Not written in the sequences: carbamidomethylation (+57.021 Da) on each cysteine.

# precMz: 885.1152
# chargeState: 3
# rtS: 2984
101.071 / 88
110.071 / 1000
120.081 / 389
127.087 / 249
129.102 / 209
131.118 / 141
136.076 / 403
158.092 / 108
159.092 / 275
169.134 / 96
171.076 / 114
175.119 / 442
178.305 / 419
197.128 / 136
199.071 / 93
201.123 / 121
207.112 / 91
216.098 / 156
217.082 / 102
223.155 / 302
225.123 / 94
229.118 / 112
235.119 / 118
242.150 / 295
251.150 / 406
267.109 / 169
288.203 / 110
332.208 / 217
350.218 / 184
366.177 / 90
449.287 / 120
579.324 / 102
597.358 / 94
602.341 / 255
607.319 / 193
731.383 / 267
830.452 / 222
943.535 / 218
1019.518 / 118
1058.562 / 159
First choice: LQVEHPVSEM[Oxidation]ITNTDLVEWQLR
Conf.: 0.90
Modified residues: oxidation on M10 | Elemental formula: C116H185N31O38S | Intensity explained: 61% | Bond coverage: 10 of 21 | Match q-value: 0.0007 | Protein match: Uncharacterized protein (O3P69_006101, A0AAW0U781) | Residues: 328-349
Peak annotations:
| m/z | ion |
|---|---|
| 110.071 | H immonium |
| 175.119 | y1 |
| 242.150 | b2 |
| 159.092 | W immonium |
| 731.383 | y5 |
| 602.341 | y4 |
| 830.452 | y6 |
| 943.535 | y7 |
| 607.319 | b5 |
| 267.109 | int. EH |
| 1058.562 | y8 |
| 216.098 | int. TN |
| 197.128 | int. PV |
| 201.123 | int. VE-CO |
| 235.119 | int. HP |
| 1019.518 | b9 |
| 229.118 | int. VE |
| 288.203 | y2 |
| 158.092 | y1-NH3 |
| 217.082 | int. SE |
| 579.324 | a5 |
| 169.134 | int. PV-CO |
| 225.123 | b2-NH3 |
| 199.071 | int. SE-H2O |
| 366.177 | int. VEH |
| 101.071 | Q immonium |

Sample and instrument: The sample is from Scylla paramamosain. Proteins were digested with trypsin. For these measurements the instrument was Orbitrap Fusion Lumos and fragmentation was done by HCD.